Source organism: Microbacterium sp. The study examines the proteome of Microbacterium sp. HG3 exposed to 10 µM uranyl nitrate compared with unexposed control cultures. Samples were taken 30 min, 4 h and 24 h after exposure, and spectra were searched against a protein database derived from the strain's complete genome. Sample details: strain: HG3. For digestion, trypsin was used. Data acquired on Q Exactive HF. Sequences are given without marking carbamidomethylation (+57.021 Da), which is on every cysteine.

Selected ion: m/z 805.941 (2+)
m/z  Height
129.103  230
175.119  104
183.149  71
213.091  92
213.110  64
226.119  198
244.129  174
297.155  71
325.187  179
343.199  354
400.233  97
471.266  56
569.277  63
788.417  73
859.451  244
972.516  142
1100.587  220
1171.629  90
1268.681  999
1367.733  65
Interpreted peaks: 175.119 y1; 400.233 y3; 471.266 y4; 788.417 y7; 859.451 y8; 972.516 y9; 1100.587 y11; 1171.629 y12; 1268.681 y13; 1367.733 y14; 244.129 b2; 343.199 b3; 226.119 b2-H2O; 325.187 b3-H2O; 297.155 int APQ
Peptide candidates:
1. KDVPAGALAMSVAPQR 99%
Mods: none; Matched intensity: 85%; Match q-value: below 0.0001; Source protein: Bifunctional protein GlmU (glmU, A0AAD3ZY69); Residues: 435-450; Residues whose order the peaks leave open: K1-D2, G6-A7, M10-V12, P14-Q15